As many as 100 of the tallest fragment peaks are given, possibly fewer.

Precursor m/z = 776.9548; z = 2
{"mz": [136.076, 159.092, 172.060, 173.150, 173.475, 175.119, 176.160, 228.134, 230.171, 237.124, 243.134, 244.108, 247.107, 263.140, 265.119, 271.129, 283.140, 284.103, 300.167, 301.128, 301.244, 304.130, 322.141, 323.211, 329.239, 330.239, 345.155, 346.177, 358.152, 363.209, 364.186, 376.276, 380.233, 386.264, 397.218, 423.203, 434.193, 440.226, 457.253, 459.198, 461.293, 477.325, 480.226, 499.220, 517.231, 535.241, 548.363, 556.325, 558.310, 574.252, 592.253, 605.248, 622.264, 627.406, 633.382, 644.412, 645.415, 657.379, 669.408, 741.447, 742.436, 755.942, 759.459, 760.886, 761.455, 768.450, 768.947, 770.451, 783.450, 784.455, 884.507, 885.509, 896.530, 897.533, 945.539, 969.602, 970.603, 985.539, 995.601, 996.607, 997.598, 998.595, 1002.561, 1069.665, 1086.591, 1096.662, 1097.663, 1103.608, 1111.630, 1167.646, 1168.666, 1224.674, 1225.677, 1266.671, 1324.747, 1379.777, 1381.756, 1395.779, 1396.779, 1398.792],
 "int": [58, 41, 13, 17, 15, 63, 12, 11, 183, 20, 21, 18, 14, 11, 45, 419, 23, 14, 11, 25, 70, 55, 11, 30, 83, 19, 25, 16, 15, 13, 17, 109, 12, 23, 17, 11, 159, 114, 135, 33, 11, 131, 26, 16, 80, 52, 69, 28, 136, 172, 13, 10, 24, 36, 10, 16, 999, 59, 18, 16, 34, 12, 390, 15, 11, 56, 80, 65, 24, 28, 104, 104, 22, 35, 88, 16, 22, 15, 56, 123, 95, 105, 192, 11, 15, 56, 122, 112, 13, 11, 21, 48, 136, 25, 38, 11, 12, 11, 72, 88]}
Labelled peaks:
mz,ion
175.119,y1
230.171,intact tag
301.244,a1
329.239,b1
386.264,b2
440.226,y4-17
457.253,y4
556.325,y5
558.310,b4
657.379,b5
669.408,y6
768.450,p-17^2+
768.947,p-17^2+ iso1
783.450,y7
884.507,b7
885.509,b7 iso1
896.530,y8
969.602,a8
995.601,y9
997.598,b8
998.595,b8 iso1
1096.662,b9
1167.646,y11
1224.674,y12
Interpretation: [+229.1629]-VGGDVLNIVPGQR
Assignment confidence: near certain, 99%
Mods: a TMT 6/10/11-plex tag on the N-terminus
Chemical formula: C65[13C]4H118N19[15N]O20
Precursor error: +0.9 ppm
Intensity explained: 26%
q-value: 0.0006

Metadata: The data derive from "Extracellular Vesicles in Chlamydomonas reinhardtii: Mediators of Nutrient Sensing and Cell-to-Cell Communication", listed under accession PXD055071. The biological material was derived from Chlamydomonas reinhardtii. Sample conditions: material: extracellular vesicles from culture medium. Protein cleavage by trypsin. These are HCD spectra acquired on Orbitrap Fusion.